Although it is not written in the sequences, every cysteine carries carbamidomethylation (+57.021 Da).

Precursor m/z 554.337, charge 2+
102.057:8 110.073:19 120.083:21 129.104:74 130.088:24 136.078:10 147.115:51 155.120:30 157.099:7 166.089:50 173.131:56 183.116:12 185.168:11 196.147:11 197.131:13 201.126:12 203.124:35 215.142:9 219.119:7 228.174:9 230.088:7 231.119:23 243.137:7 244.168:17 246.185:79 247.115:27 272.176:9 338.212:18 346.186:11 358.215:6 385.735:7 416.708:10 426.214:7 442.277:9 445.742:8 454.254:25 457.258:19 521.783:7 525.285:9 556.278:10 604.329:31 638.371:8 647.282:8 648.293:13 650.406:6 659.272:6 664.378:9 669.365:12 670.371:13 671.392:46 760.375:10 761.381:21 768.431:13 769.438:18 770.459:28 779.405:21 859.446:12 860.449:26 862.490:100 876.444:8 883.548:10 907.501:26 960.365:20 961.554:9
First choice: [-17.0265]-QILVGRPDVK, probability 99%
Chemical formula: C50H86N14O14
Bonds covered: 6 of 9
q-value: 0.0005
Stretches of unproven order: Q1-I2, G5-R6, P7-D8
Explained peaks:
- y(1)-H2O, 129.10
- y(1)-NH3, 130.09
- y(1), 147.12
- a(2), 197.13
- y(2)-H2O, 228.17
- y(2), 246.19
- b(3), 338.21
- y(7)^2, 385.74
- int(GRPD), 426.21
- y(8)^2, 442.28
- b(6), 650.41
- y(6), 671.39
- y(7), 770.46
- b(8), 862.49
- y(8), 883.55
- b(9), 961.55
Probable second peptide in the scan: VM[+15.9949]VICENPK, 2+, precursor 553.28. Ions: y(2) 244.17, b(2) 247.12, b(3) 346.19, y(3) 358.22, y(6) 760.38, y(7) 859.45

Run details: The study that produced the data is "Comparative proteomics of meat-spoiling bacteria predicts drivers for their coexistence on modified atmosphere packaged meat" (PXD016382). Sample details: material: bacterial cells; medium: meat simulation medium; time: exponential growth phase. Proteolytic enzyme: trypsin. MS2 spectra: HCD, acquired on Q Exactive HF-X.